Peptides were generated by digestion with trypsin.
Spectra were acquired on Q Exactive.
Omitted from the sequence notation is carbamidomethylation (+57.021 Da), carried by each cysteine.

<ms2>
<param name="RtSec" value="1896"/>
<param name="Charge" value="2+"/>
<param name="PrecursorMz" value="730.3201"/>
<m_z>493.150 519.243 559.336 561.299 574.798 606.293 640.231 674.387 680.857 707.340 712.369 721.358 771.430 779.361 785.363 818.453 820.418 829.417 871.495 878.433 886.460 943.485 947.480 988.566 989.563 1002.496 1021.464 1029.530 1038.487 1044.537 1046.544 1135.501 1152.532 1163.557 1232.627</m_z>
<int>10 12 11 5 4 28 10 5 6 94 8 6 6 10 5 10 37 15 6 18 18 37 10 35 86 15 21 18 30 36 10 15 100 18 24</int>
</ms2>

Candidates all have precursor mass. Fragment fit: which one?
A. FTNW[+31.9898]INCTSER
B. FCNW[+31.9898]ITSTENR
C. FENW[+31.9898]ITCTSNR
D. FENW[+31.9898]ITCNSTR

The answer is B, FCNW[+31.9898]ITSTENR. Tally of matched b and y ions: 0 for A, 7 for B, 0 for C and 0 for D.

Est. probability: 0.90
Ion assignments: internal CNW[+31.9898] = 493.150, y4 = 519.243, y5 = 606.293, b4 = 640.231, y6 = 707.340, y7 = 820.418, y8-NH3 = 1021.464, y8 = 1038.487, y9-NH3 = 1135.501, y9 = 1152.532